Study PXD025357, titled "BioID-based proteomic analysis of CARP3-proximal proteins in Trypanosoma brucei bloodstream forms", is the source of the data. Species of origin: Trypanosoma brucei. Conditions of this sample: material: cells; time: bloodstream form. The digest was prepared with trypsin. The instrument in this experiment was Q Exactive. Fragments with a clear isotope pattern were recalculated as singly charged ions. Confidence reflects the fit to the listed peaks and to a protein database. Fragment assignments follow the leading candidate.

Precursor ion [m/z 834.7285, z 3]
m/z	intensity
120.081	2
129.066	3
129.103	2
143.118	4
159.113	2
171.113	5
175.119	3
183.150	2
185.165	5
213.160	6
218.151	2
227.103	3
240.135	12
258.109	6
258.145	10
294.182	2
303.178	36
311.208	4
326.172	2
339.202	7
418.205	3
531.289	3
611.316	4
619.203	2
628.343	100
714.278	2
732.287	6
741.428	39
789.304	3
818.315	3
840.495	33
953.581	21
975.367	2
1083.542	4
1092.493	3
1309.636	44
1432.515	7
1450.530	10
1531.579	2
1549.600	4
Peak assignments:
| m/z | ion |
|---|---|
| 175.119 | y1 |
| 303.178 | y2 |
| 418.205 | y3 |
| 531.289 | y4 |
| 628.343 | y5 |
| 741.428 | y6 |
| 840.495 | y7 |
| 953.581 | y8 |
| 129.066 | b2 |
| 258.109 | b3 |
| 619.203 | b6 |
| 732.287 | b7 |
| 789.304 | b8 |
| 975.367 | b10 |
| 1450.530 | b15 |
| 1549.600 | b16 |
| 611.316 | y5-NH3 |
| 714.278 | b7-H2O |
| 1432.515 | b15-H2O |
| 1531.579 | b16-H2O |
| 143.118 | int LG-CO |
| 171.113 | int LG |
| 185.165 | int VL-CO |
| 213.160 | int VL |
| 240.135 | int TGV-H2O |
| 258.145 | int TGV |
| 326.172 | int PLD |
Possible identities:
* GAEMDDLGGESDDTGVLVIPLDQR	almost certain, 99%
PTMs: none
Elemental formula: C103H168N28O42S
Error: +1.8 ppm
Matched intensity: 80%
Bond coverage: 15 of 23
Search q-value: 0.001
Protein match: Sodium stibogluconate resistance protein (Tb07.27E10.660, Q57ZF5)
Protein positions: 95-118
Protein's organism: Trypanosoma brucei
Neutral mass: 2501.164 Da
Residues whose order the peaks leave open: G1-A2, M4-D6, G9-E10, S11-G15